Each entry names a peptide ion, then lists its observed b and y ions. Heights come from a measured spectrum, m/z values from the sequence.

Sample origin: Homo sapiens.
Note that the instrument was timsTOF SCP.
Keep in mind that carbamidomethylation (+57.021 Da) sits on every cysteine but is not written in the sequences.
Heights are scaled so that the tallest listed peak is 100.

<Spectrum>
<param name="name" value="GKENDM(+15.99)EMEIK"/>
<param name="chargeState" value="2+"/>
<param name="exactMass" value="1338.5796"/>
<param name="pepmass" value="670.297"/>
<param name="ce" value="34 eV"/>
<mz_values>315.166 544.236 796.358 820.314 911.385 951.355 1025.428 1154.470</mz_values>
<intensity_values>100 73 31 60 41 46 77 30</intensity_values>
<label>"b3" "b5" "y6" "b7" "y7" "b8" "y8" "y9"</label>
</Spectrum>

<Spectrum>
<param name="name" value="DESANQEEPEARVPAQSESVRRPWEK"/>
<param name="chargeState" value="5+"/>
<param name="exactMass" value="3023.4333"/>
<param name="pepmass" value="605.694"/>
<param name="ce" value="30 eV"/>
<mz_values>245.077 332.109 403.146 529.299 701.365 774.290</mz_values>
<intensity_values>60 94 98 100 78 67</intensity_values>
<label>"b2" "b3" "b4" "y8(2+)" "y11(2+)" "b7"</label>
</Spectrum>

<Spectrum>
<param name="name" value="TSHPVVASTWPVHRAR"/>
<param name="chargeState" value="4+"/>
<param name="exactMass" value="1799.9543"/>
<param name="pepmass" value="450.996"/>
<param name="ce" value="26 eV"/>
<mz_values>270.162 311.171 319.696 326.146 368.222 423.199 461.262 511.786 522.267 539.316 555.302 582.296 590.820 621.336 638.385 640.355 689.889 692.373 735.437 738.415</mz_values>
<intensity_values>67 53 33 66 100 39 37 38 40 16 27 19 60 21 32 42 16 37 29 38</intensity_values>
<label>"y4(2+)" "b6(2+)" "y5(2+)" "b3" "y6(2+)" "b4" "y7(2+)" "y8(2+)" "b5" "y4" "y9(2+)" "b11(2+)" "y10(2+)" "b6" "y5" "y11(2+)" "y12(2+)" "b7" "y6" "y13(2+)"</label>
</Spectrum>

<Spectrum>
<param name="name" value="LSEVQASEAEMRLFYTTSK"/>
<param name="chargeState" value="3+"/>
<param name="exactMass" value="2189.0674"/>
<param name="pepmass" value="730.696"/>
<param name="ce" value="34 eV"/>
<mz_values>330.166 429.234 430.232 436.240 599.304 628.330 673.842 738.364 781.880 817.398 859.456 881.427 915.442 930.962 995.483 1038.999 1146.598 1275.640 1633.789</mz_values>
<intensity_values>57 99 18 65 52 83 74 91 72 67 90 100 70 37 83 47 55 29 38</intensity_values>
<label>"b3" "b4" "y7(2+)" "y4" "y5" "b6" "y11(2+)" "y12(2+)" "y13(2+)" "y14(2+)" "y7" "y15(2+)" "b9" "y16(2+)" "y17(2+)" "y18(2+)" "y9" "y10" "y14"</label>
</Spectrum>